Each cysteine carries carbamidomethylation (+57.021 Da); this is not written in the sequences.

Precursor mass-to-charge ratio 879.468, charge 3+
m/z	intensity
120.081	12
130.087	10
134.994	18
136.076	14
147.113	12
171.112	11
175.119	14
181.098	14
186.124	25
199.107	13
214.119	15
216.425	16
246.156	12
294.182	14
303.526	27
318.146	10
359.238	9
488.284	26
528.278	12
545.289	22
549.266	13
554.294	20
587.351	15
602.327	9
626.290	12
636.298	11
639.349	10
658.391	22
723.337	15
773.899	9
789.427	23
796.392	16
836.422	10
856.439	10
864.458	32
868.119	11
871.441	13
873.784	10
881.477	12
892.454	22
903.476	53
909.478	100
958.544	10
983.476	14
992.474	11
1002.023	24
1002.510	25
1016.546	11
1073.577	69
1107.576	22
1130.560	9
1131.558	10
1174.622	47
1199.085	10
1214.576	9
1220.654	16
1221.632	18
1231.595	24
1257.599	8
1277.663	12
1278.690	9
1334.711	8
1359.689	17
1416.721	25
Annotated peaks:
mz,ion
175.12,y1 +R
246.16,y2 +A
359.24,y3 +L
488.28,y4 +E
587.35,y5 +V
294.18,y5++
658.39,y6 +A
789.43,y7 +M
903.48,y8 +N
1016.55,y9 +L
1073.58,y10 +G
1174.62,y11 +T
1359.69,y13 +GQ
1416.72,y14 +G
864.46,y17++ +PTL
626.29,b5
796.39,b7 +GL
909.48,b8 +L
1107.58,b10 +PT
554.29,b10++
1220.65,b11 +L
1277.66,b12 +G
639.35,b12++
1334.71,b13 +G
528.28,y10-H2O++
892.45,b8-NH3
545.29,b10-H2O++
602.33,b11-NH3++
773.90,b15-NH3++
1130.56,b22-H2O++
881.48,a8
873.78,parent-NH3+++
171.11,GL internal
181.10,PT-H2O internal
199.11,PT internal
Possible peptides:
- QERPDGLLPTLGGQTGLNMAVELAR [high]
Molecular formula: C112H190N34O37S
Bond coverage: 18 of 24
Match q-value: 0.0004
Protein match: Carbamoyl phosphate synthase large chain (carB, A0ABT6TIZ2)
Precursor neutral mass: 2635.382 Da
Residues the ladder does not order: Q1-D5, G6-L7, P9-T10

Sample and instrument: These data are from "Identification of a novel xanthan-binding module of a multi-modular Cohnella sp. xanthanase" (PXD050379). The biological source of the sample is Cohnella sp. A xanthan-degrading Cohnella sp. isolate from spoiled food thickener was grown on LB, glucose mineral medium or xanthan mineral medium. Culture supernatant secretomes (three biological replicates per medium) were compared by label-free proteomics to find xanthan-induced enzymes, leading to the xanthanase CspXan9 and its novel CBM66 xanthan-binding module. Conditions of this sample: strain: 56 VKM B-36720; genome: JAZDQE000000000; material: culture supernatant (secretome); extract: in-gel tryptic digest. Proteolytic enzyme: trypsin. The measurements used Q Exactive HF as the mass spectrometer and HCD for fragmentation.